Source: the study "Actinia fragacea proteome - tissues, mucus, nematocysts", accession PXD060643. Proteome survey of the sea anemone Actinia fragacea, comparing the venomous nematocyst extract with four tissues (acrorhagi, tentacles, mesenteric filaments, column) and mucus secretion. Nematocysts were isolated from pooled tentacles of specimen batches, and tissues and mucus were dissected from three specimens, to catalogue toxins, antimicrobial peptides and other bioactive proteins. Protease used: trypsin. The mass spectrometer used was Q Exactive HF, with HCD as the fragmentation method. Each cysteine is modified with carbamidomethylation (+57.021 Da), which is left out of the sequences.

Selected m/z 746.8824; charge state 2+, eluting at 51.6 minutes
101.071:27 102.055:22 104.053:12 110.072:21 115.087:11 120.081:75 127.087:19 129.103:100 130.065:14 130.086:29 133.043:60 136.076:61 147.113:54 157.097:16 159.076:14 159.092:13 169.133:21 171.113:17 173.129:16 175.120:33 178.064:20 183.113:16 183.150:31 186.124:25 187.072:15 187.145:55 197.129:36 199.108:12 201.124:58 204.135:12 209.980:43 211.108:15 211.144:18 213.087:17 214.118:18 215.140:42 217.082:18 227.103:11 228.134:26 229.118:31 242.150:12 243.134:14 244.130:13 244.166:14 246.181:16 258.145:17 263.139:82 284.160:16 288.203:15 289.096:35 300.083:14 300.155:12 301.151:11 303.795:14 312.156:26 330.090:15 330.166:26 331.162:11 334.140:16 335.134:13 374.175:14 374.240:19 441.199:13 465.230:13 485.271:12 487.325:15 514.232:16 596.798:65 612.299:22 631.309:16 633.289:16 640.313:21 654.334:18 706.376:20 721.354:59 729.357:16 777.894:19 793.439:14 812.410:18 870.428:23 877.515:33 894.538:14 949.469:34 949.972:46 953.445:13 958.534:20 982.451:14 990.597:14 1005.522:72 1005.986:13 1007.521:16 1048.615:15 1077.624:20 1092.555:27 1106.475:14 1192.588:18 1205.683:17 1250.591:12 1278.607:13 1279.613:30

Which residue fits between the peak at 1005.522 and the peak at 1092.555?
The gap amounts to 87.033; the matching residue is serine (S) at residue mass 87.032.

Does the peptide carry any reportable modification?
No reportable modification.

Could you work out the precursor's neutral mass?
1491.750 Da, which is the difference m/z − 1.00728 multiplied by 2.

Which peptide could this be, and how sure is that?
LTDASPDLDFTAVK
Estimated probability: 0.99

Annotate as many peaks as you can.
120.081: Imm-F
129.103: y1-H2O
130.086: y1-NH3
147.113: y1
187.145: a2
197.129: b2-H2O
215.140: b2
246.181: y2
312.156: b3-H2O
330.166: b3
441.199: internal PDLD
793.439: y7
1005.522: y9
1092.555: y10
1278.607: y12

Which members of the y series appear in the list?
y1, y2, y7, y9, y10 and y12.